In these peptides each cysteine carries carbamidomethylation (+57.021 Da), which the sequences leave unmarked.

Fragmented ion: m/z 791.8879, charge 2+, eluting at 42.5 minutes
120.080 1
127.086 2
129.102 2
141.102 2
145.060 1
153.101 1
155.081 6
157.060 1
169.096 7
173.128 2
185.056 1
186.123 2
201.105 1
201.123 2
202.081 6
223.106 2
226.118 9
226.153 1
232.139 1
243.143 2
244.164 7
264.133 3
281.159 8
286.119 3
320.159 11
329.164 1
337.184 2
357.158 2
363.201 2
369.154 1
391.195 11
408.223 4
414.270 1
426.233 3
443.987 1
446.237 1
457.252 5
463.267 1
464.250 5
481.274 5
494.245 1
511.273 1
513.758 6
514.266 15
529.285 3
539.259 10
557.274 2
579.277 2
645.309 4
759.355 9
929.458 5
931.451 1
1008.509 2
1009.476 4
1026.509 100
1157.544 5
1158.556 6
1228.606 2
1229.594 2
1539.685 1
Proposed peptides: {"SLGPAMPGINMGPGAGR": 0.99}
Formula: C66H111N21O20S2 | Monoisotopic mass: 1581.7756 Da | Share of listed intensity explained: 70% | Cleavages seen: 9 of 16 | Protein's organism: Homo sapiens | Stretches of unproven order: S1-L2, G3-A5, G8-I9, P13-A15, G16-R17
Fragment assignments:
120.080 1 ?
127.086 2 int. GP-28
129.102 2 ?
141.102 2 int. PA-28
145.060 1 ?
153.101 1 ?
155.081 6 int. GP
157.060 1 ?
169.096 7 int. PA
173.128 2 a_2
185.056 1 ?
186.123 2 ?
201.105 1 ?
201.123 2 b_2
202.081 6 ?
223.106 2 ?
226.118 9 int. GPA
226.153 1 ?
232.139 1 y_2
243.143 2 ?
244.164 7 ?
264.133 3 ?
281.159 8 ?
286.119 3 int. MPG
320.159 11 ?
329.164 1 ?
337.184 2 b_4-18
357.158 2 int. GPAM
363.201 2 ?
369.154 1 ?
391.195 11 ?
408.223 4 b_5-18
414.270 1 ?
426.233 3 b_5
443.987 1 ?
446.237 1 ?
457.252 5 y_5
463.267 1 ?
464.250 5 ?
481.274 5 ?
494.245 1 ?
511.273 1 ?
513.758 6 y_11^2
514.266 15 y_6
529.285 3 ?
539.259 10 b_6-18
557.274 2 b_6
579.277 2 y_12^2
645.309 4 y_7
759.355 9 y_8
929.458 5 y_10
931.451 1 ?
1008.509 2 ?
1009.476 4 y_11-17
1026.509 100 y_11
1157.544 5 y_12
1158.556 6 y_12+i
1228.606 2 ?
1229.594 2 ?
1539.685 1 ?

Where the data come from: Sample from Homo sapiens. Ions fragmented via HCD.